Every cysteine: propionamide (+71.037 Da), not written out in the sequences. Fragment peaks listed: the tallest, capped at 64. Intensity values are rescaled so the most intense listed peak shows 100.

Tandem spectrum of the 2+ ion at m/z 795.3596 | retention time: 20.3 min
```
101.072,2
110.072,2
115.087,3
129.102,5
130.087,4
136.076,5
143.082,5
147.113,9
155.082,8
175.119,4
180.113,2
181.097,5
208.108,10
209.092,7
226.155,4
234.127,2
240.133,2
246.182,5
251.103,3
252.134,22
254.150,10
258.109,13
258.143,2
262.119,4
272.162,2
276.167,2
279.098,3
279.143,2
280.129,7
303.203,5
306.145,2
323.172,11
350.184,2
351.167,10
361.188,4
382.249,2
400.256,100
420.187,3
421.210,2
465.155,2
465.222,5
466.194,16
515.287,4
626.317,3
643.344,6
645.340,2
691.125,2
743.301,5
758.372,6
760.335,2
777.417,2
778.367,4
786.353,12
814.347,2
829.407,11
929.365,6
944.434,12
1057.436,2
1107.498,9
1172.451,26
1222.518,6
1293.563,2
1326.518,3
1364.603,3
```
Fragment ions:
  147.113 y1
  246.182 y2
  303.203 y3
  400.256 y4
  515.287 y5
  643.344 y6
  758.372 y7
  829.407 y8
  944.434 y9
  1107.498 y10
  1222.518 y11
  1293.563 y12
  1364.603 y13
  129.102 y1-H2O
  130.087 y1-NH3
  626.317 y6-NH3
  208.108 b2-H2O
  209.092 b2-NH3
  279.143 b3-H2O
  280.129 b3-NH3
  350.184 b4-H2O
  351.167 b4-NH3
  466.194 b5-NH3
  743.301 b7-H2O
  929.365 b9-H2O
  1172.451 b11-H2O
  1326.518 b13-H2O
  101.072 a1
  786.353 precursor-H2O++
  115.087 internal AA-CO
  143.082 internal AA
  155.082 internal PG
  240.133 internal PAA
  251.103 internal DY-CO
  254.150 internal PGV
  258.109 internal AAD
  279.098 internal DY
  136.076 imm Y
Likeliest peptide: QPAADYDADQDPGVK (very strong, 99%)
Modified residues: none | Elemental formula: C67H100N18O27 | Theoretical neutral mass: 1588.7005 Da | Share of listed intensity explained: 78% | Backbone bonds with an ion: 13 of 14 | Observed mass: 1588.705 Da | Order not fixed by the main ion series: Q1-P2

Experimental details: The protein sample was treated with trypsin for digestion. Spectra were acquired on Q Exactive.